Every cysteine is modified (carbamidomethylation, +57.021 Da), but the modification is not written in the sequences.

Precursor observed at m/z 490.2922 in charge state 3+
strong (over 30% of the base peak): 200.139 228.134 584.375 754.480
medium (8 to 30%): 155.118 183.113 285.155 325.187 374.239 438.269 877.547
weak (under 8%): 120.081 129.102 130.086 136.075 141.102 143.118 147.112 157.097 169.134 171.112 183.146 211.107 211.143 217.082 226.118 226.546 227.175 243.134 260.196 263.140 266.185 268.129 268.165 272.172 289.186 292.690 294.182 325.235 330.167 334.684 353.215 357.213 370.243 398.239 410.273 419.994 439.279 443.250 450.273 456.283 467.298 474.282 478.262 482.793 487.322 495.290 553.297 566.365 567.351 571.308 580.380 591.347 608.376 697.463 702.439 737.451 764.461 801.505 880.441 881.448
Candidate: EKLEAPVSELLLK (very likely, 90%)
Mods: none
Elemental formula: C67H117N15O21
Calculated monoisotopic mass: 1467.8548 Da
Share of listed intensity explained: 6%
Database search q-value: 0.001
Source protein: Alanine--tRNA ligase (alaS, A0AAE5XBR6)
Residues: 713-725
Precursor neutral mass: 1467.855 Da
Stretches of unproven order: E1-A5, S8-L11
Fragment annotation: y1 at 147.112 | y2 at 260.196 | y6 at 702.439 | y7 at 801.505 | b5 at 571.308 | b6++ at 334.684 | y1-H2O at 129.102 | y1-NH3 at 130.086 | b3-H2O at 353.215 | b5-H2O at 553.297

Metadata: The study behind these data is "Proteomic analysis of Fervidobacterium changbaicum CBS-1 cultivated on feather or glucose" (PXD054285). Sample source (organism): Fervidobacterium changbaicum. The sample: strain: CBS-1; genome: CP026721. Digestion was done with trypsin. The instrument in this experiment was Orbitrap Exploris 480.